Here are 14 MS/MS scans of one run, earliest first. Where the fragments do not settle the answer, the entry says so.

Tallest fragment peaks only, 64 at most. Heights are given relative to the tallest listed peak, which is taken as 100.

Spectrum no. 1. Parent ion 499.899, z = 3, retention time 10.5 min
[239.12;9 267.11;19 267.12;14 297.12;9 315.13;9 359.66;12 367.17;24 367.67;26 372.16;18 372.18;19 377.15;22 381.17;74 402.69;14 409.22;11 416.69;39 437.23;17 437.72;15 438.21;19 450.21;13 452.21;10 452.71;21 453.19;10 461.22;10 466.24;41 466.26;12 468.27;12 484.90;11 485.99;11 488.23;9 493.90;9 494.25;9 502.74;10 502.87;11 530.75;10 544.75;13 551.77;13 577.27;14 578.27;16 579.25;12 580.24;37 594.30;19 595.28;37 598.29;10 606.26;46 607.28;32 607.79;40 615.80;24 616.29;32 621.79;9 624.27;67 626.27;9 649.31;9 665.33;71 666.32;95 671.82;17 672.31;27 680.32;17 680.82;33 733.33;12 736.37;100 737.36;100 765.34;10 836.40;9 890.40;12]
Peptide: HEQGATHAAQGYAR via the M+1 peak (confidence 0.65); or HEQGATHAAQ(deam)GYAR (confidence 0.20)
The extra dalton could be deamidation or an isotope peak.
Observed mass: 1496.675 Da (M+1 peak)
Annotated peaks, taking the likeliest candidate: 736.37 y7, 381.17 b7^2+, 665.33 y6, 624.27 b6, 606.26 b6-H2O, 466.24 y4, 607.79 y12-NH3^2+ 13C, 416.69 b8^2+, 680.82 y13^2+ 13C, 607.28 y12-NH3^2+, 615.80 y12^2+, 367.17 a3, 377.15 b3-H2O, 452.71 b9^2+ 13C, 594.30 y5, 267.11 b2, 372.16 b7-H2O^2+, 680.32 y13^2+, 671.82 y13-NH3^2+, 577.27 y5-NH3, 544.75 b11^2+, 551.77 y11^2+, 409.22 y3, 452.21 b9^2+, 315.13 int. EQG, 626.27 b12^2+

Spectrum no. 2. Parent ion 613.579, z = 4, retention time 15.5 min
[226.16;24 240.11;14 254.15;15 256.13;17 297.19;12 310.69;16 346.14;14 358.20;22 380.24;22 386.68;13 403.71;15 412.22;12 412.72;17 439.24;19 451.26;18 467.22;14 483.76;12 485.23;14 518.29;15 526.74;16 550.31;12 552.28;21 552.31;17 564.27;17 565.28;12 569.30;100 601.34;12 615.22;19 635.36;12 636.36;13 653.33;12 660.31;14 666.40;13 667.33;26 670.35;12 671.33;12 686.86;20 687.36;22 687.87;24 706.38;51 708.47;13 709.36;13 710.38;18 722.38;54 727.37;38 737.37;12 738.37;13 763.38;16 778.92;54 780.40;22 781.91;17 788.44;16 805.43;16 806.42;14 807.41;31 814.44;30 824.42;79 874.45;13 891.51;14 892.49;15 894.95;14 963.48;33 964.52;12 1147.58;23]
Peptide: IAPKPGTPGAPKPATGN(deam)APGTPNPNK (confidence 0.40); or something else (confidence 0.60)
Observed mass: 2450.287 Da
Annotated peaks: 569.30 y5, 824.42 y8, 778.92 b17^2+, 727.37 y7, 807.41 y8-NH3, 814.44 b18^2+, 358.20 y3, 552.28 y5-NH3, 451.26 int. PGAPK, 256.13 int. PGT, 412.72 y8^2+, 552.31 int. PKPATG, 805.43 b18-H2O^2+, 403.71 y8-H2O^2+, 660.31 y14-NH3^2+, 806.42 y8-H2O, 709.36 y7-H2O, 653.33 y6-NH3, 670.35 y6

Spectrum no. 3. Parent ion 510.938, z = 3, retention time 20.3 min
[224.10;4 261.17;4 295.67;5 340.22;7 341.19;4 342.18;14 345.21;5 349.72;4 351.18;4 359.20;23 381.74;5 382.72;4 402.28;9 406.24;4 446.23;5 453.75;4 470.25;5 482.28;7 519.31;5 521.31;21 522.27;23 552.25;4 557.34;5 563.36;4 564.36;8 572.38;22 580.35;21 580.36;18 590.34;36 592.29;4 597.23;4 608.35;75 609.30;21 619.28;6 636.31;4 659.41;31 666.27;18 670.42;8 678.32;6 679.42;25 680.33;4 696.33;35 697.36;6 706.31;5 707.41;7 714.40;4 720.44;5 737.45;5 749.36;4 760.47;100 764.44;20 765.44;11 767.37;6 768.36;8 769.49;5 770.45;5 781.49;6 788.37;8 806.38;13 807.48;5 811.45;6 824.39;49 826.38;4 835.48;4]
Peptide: (+26)-LRAPGSVGASSYPSR (confidence 0.80); or something else (confidence 0.20)
Observed mass: 1529.792 Da
Annotated peaks: 608.35 b6, 824.39 y8, 590.34 b6-H2O, 696.33 y6, 679.42 a7, 522.27 y4, 359.20 y3, 521.31 b5, 609.30 y5, 764.44 b8, 580.36 a6, 342.18 y3-NH3, 806.38 y8-H2O, 707.41 b7, 678.32 y6-H2O, 767.37 y7, 295.67 b6-H2O^2+, 807.48 a9, 345.21 b7-H2O^2+, 261.17 b5^2+, 835.48 b9, 382.72 b8^2+, 749.36 y7-H2O, 341.19 y3-H2O

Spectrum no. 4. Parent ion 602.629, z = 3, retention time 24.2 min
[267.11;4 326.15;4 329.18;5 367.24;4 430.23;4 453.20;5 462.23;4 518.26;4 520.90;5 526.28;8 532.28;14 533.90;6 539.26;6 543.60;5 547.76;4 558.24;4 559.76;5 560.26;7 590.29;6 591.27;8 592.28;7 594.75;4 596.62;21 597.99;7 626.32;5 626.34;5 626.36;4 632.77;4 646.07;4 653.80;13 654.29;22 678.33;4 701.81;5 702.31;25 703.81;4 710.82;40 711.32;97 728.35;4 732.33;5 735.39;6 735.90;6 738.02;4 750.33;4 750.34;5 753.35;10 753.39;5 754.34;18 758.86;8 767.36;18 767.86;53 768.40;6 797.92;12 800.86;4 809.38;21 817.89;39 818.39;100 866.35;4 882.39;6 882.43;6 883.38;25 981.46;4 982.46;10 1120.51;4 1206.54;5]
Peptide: GITINTSHVEYETAN(deam)R (confidence 0.95)
Bond coverage: 12 of 15 | Observed mass: 1804.865 Da
Annotated peaks: 818.39 y14^2+, 711.32 y12^2+, 767.86 y13^2+, 883.38 y7, 702.31 y12-H2O^2+, 654.29 y11^2+, 596.62 parent-H2O^3+, 809.38 y14-H2O^2+, 754.34 y6, 982.46 y8, 758.86 b14^2+, 591.27 y5, 560.26 y9^2+, 1206.54 y10, 329.18 int. TIN, 750.34 b14-NH3^2+, 462.23 y4, 866.35 y7-NH3, 518.26 b10-NH3^2+, 367.24 b4-H2O, 430.23 int. TINT

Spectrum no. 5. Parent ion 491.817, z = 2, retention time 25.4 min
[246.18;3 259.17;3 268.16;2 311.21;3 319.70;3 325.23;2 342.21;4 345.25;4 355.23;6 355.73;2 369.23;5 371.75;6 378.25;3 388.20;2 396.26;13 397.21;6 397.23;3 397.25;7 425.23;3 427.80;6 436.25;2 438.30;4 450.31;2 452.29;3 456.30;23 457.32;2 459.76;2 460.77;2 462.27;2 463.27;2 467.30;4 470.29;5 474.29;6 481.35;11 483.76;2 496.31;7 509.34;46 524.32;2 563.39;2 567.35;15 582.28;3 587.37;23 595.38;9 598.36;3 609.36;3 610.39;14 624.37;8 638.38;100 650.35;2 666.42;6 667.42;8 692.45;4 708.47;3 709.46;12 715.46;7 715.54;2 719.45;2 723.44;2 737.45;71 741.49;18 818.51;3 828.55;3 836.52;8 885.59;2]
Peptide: (+26)-AGIKLEVVK (confidence 0.55); or something else (confidence 0.45)
Observed mass: 981.619 Da
Annotated peaks: 638.38 b6, 737.45 b7, 509.34 b5, 587.37 y5, 610.39 a6, 396.26 b4, 709.46 a7, 481.35 a5, 836.52 b8, 715.46 y6, 474.29 y4, 369.23 b7^2+, 345.25 y3, 319.70 b6^2+, 246.18 y2, 378.25 b4-H2O, 818.51 b8-H2O, 828.55 y7, 719.45 b7-H2O, 268.16 b3

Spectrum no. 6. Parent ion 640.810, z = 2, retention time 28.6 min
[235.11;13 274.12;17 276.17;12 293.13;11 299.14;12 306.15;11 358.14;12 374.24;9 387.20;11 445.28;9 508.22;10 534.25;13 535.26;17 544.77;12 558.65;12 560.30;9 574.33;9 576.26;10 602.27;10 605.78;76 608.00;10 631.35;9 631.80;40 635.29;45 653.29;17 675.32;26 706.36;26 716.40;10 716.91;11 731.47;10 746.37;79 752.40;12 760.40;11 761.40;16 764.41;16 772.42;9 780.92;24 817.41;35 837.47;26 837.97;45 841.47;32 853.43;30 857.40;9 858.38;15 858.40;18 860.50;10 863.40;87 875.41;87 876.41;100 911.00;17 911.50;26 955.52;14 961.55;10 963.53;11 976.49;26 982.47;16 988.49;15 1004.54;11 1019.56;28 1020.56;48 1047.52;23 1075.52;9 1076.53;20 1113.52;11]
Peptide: GFSIEADDANLK via the M+1 peak (confidence 0.99)
Bond coverage: 8 of 11 | Observed mass: 1279.605 Da (M+1 peak)
Annotated peaks: 876.41 y8 13C, 875.41 y8, 746.37 y7, 631.80 parent-NH3^2+, 675.32 y6, 1076.53 y10 13C, 858.40 y8-H2O 13C, 274.12 b3-H2O, 988.49 y9, 858.38 y8-NH3, 534.25 b5, 387.20 b4-H2O, 445.28 y4, 374.24 y3, 857.40 y8-H2O, 560.30 y5, 1075.52 y10

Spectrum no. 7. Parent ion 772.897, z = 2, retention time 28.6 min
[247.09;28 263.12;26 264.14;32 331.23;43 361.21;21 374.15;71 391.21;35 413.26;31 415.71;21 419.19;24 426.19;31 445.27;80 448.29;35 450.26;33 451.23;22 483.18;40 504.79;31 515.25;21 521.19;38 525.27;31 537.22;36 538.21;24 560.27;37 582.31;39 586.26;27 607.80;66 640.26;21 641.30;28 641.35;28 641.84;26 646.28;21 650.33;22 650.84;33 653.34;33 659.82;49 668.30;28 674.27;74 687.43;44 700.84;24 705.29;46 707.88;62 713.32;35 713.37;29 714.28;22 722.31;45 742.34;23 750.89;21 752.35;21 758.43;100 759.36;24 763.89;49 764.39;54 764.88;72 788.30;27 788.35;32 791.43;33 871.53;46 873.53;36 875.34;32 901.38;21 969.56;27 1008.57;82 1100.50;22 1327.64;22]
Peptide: M(ox)SHYHLAEINIAK via the M+2 peak (confidence 0.25); or something else (confidence 0.75)
Observed mass: 1543.779 Da (M+2 peak)
Annotated peaks: 758.43 y7, 1008.57 y9, 445.27 y4, 871.53 y8, 331.23 y3, 504.79 y9^2+

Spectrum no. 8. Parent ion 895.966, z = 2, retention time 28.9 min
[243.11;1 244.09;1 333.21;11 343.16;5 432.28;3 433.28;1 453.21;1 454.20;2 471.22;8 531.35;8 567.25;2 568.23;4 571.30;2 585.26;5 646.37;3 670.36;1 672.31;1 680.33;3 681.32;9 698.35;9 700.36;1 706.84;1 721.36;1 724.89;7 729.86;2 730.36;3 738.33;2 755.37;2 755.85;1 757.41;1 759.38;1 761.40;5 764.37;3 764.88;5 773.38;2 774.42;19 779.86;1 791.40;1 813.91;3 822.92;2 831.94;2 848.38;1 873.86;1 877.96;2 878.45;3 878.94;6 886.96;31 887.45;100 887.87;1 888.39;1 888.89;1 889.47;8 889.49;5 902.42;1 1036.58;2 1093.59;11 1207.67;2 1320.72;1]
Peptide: QDVQNLGFKDDVVSVK (confidence 0.99)
Bond coverage: 15 of 15 | Protein: Large ribosomal subunit protein bL9 (rplI, A0A444VSQ4) | Observed mass: 1789.917 Da
Annotated peaks: 887.45 parent-NH3^2+, 886.96 parent-H2O^2+, 774.42 y14^2+, 333.21 y3, 1093.59 y10, 681.32 b6-NH3, 698.35 b6, 531.35 y5, 471.22 b4, 724.89 y13^2+, 889.49 y8, 761.40 y7, 585.26 b5, 343.16 b3, 568.23 b5-NH3, 813.91 b15-H2O^2+, 680.33 b12^2+, 764.37 b14-H2O^2+, 432.28 y4, 646.37 y6, 730.36 b13^2+ 13C, 773.38 b14^2+, 454.20 b4-NH3, 831.94 y15^2+, 822.92 b15^2+, 1036.58 y9, 729.86 b13^2+, 755.37 b7, 738.33 b7-NH3, 567.25 b5-H2O, 902.42 b8, 1320.72 y12, 244.09 b2, 453.21 b4-H2O, 721.36 b13-NH3^2+, 670.36 a6

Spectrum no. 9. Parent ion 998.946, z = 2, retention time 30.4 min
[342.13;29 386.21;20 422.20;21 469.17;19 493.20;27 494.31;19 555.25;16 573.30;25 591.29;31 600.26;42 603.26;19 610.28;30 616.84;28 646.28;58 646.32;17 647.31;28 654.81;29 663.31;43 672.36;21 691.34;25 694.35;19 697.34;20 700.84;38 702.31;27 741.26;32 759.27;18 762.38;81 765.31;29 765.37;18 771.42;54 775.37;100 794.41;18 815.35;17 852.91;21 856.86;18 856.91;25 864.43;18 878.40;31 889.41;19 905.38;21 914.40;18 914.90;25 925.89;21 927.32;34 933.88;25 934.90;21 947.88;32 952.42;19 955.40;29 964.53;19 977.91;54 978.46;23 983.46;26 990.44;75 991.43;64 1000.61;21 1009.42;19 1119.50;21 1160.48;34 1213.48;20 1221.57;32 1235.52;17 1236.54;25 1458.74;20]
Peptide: not identified
Observed mass: 1995.877 Da

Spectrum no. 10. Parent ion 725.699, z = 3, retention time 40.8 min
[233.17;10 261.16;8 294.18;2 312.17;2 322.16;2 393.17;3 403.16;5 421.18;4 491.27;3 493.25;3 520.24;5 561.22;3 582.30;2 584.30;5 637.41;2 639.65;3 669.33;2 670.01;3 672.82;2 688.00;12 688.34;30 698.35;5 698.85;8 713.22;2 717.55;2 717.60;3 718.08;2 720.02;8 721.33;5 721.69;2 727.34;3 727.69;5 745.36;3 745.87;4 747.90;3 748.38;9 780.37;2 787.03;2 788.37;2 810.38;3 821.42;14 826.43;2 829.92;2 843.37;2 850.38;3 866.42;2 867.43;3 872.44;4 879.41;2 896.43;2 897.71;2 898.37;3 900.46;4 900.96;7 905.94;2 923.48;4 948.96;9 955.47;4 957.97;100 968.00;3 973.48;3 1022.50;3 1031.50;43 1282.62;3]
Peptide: IFN(deam)GTFVIDGEEKETSLFK (confidence 0.95)
Bond coverage: 10 of 18 | Protein: Phosphoribosylformylglycinamidine synthase (purL, A0AAC9D1L1) | Observed mass: 2174.075 Da
Annotated peaks: 957.97 y17^2+, 1031.50 y18^2+, 821.42 y14^2+, 688.00 y18^3+, 233.17 a2, 948.96 y17-H2O^2+, 720.02 parent-NH3^3+, 698.85 y12^2+ 13C, 261.16 b2, 900.96 y16^2+ 13C, 698.35 y12^2+, 584.30 y10^2+, 900.46 y16^2+, 747.90 y13^2+, 1282.62 y11, 1022.50 y18-H2O^2+, 491.27 y8^2+, 294.18 y2

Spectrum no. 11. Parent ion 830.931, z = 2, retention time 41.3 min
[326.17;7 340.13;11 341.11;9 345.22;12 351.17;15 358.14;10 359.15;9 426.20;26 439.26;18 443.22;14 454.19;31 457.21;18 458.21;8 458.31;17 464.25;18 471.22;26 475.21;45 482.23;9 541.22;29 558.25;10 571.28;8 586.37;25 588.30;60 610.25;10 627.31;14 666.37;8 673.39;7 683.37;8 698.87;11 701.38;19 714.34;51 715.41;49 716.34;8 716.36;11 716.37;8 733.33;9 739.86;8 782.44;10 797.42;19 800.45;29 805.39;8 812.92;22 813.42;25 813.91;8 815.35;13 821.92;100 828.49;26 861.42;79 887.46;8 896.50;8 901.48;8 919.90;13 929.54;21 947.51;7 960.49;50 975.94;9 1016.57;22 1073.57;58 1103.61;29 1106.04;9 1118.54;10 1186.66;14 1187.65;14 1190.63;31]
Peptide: ASSNQVLVFSYIGM(ox)K via the M+1 peak (confidence 0.85); or something else (confidence 0.15)
Bond coverage: 7 of 14 | Protein: TonB-linked outer membrane protein, SusC/RagA family (SAMN02927916_3708, A0ABY0M0M5) | Observed mass: 1659.847 Da (M+1 peak)
Annotated peaks: 821.92 parent-NH3^2+, 861.42 y7, 1073.57 y9, 714.34 y6, 960.49 y8, 797.42 y7-CH4SO, 464.25 y4, 351.17 y3, 627.31 y5, 698.87 y12-H2O^2+

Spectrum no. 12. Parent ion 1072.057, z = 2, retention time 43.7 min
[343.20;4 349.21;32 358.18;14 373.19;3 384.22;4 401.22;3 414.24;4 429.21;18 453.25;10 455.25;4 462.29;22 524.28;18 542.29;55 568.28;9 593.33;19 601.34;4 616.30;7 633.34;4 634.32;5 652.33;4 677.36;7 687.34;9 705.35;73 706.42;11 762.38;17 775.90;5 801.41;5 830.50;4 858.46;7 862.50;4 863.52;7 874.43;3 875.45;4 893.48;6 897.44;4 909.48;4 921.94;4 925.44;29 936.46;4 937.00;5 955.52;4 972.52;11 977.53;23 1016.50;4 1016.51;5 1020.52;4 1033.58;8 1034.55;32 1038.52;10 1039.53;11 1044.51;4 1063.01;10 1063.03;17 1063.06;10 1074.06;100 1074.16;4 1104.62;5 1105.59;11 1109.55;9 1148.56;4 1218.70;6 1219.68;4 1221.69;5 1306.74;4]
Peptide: GAAASALYGYLAGN(deam)GVLMITTK (confidence 0.99)
Bond coverage: 16 of 21 | Protein: TonB-linked outer membrane protein, SusC/RagA family (SAMN02927916_3564, A0ABY0M307) | Observed mass: 2142.099 Da
Annotated peaks: 705.35 b8, 542.29 b7, 1034.55 y10, 349.21 y3, 925.44 b10, 977.53 y9, 462.29 y4, 593.33 y5, 524.28 b7-H2O, 429.21 b6, 762.38 b9, 358.18 b5, 1039.53 b11 13C, 972.52 y19^2+, 1105.59 y11, 706.42 y6, 1038.52 b11, 1063.06 parent-H2O^2+, 1109.55 b12, 687.34 b8-H2O, 677.36 a8, 893.48 y17^2+, 937.00 y18^2+, 801.41 y15^2+, 1020.52 b11-H2O, 1148.56 b13-H2O, 897.44 a10, 343.20 int. ASAL, 862.50 y8, 401.22 a6

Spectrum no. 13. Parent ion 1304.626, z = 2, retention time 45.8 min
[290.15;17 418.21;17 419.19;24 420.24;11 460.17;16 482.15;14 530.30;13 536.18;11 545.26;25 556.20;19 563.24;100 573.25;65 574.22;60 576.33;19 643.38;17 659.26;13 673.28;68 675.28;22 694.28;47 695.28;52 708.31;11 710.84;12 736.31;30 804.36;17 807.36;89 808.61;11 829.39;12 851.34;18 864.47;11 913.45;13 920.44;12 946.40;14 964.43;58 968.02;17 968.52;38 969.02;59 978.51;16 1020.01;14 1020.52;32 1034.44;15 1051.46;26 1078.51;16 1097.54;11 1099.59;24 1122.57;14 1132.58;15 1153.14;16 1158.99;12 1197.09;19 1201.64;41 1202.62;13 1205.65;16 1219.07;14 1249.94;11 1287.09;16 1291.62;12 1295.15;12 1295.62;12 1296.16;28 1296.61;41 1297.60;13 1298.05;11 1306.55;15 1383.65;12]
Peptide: TDQN(deam)IYDLSLNEPLAIIMGSEDR (confidence 0.80); or TDQ(deam)NIYDLSLNEPLAIIMGSEDR (confidence 0.15)
These differ only in where the modification sits.
Observed mass: 2607.237 Da
Annotated peaks, taking the likeliest candidate: 563.24 y5, 807.36 y7, 573.25 b5, 964.43 b8, 694.28 y6, 736.31 b6, 1051.46 b9, 545.26 a5, 419.19 y3, 851.34 b7, 290.15 y2, 460.17 b4, 1034.44 b9-NH3, 946.40 b8-H2O, 920.44 y8, 1295.62 parent-H2O^2+

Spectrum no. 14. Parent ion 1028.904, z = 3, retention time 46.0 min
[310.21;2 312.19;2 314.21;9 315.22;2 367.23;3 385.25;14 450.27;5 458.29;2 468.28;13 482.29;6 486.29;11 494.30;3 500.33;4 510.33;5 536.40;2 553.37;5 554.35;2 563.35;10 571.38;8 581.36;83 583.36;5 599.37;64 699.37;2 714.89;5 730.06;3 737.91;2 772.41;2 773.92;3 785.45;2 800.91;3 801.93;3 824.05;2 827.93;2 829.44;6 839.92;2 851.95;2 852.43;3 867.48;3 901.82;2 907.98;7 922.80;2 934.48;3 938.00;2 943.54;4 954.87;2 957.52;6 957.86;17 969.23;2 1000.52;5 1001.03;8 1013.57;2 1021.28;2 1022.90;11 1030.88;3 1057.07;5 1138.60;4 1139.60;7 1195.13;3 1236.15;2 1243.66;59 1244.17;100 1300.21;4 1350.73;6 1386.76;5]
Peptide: TLVATLPLYLNALTGN(deam)GVHLVTVNDYLAK (confidence 0.80); or something else (confidence 0.20)
Observed mass: 3083.690 Da
Annotated peaks: 1244.17 y23^2+ 13C, 581.36 b6-H2O, 599.37 b6, 1243.66 y23^2+, 957.86 y27^3+ 13C, 385.25 b4, 468.28 b5-H2O, 486.29 b5, 1022.90 parent-H2O^3+, 314.21 b3, 571.38 a6, 1001.03 y19^2+ 13C, 907.98 y17^2+, 1350.73 y25^2+, 957.52 y27^3+, 1057.07 y20^2+, 714.89 y13^2+, 1000.52 y19^2+, 1300.21 y24^2+, 1138.60 y21^2+, 367.23 b4-H2O, 800.91 y15^2+, 1195.13 y22^2+, 494.30 y4, 458.29 a5, 772.41 y14^2+, 312.19 int. TLP

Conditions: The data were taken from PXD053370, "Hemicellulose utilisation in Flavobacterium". Organism(s): Flavobacterium sp. F52. Experimental condition: material: whole cells; medium: minimal A medium with glucose. The digest was prepared with trypsin. The instrument in this experiment was Orbitrap Fusion.